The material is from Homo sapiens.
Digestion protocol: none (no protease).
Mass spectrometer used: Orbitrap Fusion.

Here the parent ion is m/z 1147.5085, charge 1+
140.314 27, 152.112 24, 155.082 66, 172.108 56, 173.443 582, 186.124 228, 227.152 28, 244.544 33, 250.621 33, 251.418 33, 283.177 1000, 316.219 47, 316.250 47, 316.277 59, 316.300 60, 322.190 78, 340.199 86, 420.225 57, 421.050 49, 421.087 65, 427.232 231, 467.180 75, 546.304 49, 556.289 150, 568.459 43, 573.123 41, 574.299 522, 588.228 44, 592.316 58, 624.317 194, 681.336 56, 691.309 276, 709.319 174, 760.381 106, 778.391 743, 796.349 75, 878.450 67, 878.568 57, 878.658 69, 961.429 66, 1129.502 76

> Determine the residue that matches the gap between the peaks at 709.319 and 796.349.
Gap of 87.030 observed, consistent with residue mass 87.032 for serine (S).

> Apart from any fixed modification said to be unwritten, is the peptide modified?
Yep: cyclisation to pyroglutamate on the N-terminus.

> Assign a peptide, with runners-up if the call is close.
1. (-17.03)-QEEPGKGSFW [confident, 99%]

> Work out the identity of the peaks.
624.32 = y5, 681.34 = y6, 778.39 = y7, 467.18 = b4, 709.32 = b7, 796.35 = b8, 760.38 = y7-18, 691.31 = b7-18, 1129.50 = precursor-18, 283.18 = int. PGK, 340.20 = int. PGKG, 420.23 = int. KGSF, 427.23 = int. PGKGS, 574.30 = int. PGKGSF

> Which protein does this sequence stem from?
Forkhead box protein K1 (FOXK1, P85037), residues 370 to 379; the same sequence is also encoded elsewhere (other genes: 1).

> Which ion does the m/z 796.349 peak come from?
At m/z 796.349: b8, corresponding to the first 8 residues (QEEPGKGS), charge 1+.